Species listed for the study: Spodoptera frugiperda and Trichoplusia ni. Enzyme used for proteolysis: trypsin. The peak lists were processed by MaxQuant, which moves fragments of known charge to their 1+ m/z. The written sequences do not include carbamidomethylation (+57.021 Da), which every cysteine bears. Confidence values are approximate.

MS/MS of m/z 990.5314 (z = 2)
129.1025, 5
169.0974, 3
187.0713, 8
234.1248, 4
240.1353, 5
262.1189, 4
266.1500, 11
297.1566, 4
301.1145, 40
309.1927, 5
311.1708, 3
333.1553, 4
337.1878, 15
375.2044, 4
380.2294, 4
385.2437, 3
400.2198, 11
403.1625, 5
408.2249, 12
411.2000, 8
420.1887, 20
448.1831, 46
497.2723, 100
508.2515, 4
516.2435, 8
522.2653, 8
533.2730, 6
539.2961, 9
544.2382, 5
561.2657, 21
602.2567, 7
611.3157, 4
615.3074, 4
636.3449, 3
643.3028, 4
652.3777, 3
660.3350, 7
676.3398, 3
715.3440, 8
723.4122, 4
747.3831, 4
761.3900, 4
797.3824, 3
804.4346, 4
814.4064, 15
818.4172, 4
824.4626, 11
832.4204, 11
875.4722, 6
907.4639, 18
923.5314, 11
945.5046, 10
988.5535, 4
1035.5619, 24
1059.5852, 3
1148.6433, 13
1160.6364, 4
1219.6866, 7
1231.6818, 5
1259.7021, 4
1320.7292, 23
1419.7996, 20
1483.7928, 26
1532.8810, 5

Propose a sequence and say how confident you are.
DANFIVTAIKPAQNPPAAAA
Assignment confidence: 99%

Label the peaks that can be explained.
169.0974 internal PA; 187.0713 b2; 234.1248 internal NF-CO; 240.1353 internal PAA; 262.1189 internal NF; 266.1500 internal PPA; 297.1566 internal PAQ; 301.1145 b3; 311.1708 internal PAAA; 333.1553 internal ANF; 337.1878 internal PPAA; 375.2044 internal NFI; 385.2437 internal IVTA; 400.2198 y5; 408.2249 internal PPAAA; 411.2000 internal PAQN; 420.1887 a4; 448.1831 b4; 497.2723 y6; 508.2515 internal PAQNP; 533.2730 a5; 544.2382 b5-NH3; 561.2657 b5; 611.3157 y7; 643.3028 b6-NH3; 660.3350 b6; 761.3900 b7; 814.4064 b8-H2O; 832.4204 b8; 907.4639 y10; 945.5046 b9; 1035.5619 y11; 1148.6433 y12; 1219.6866 y13; 1320.7292 y14; 1419.7996 y15; 1483.7928 b14; 1532.8810 y16

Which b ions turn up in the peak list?
b2, b3, b4, b5, b6, b7, b8, b9 and b14.

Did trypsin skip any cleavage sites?
Missed sites: 0.

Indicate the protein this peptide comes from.
Ice-structuring glycoprotein-like isoform X1 (LOC113507722, A0A7E5WZZ1, Trichoplusia ni), residues 101 to 120.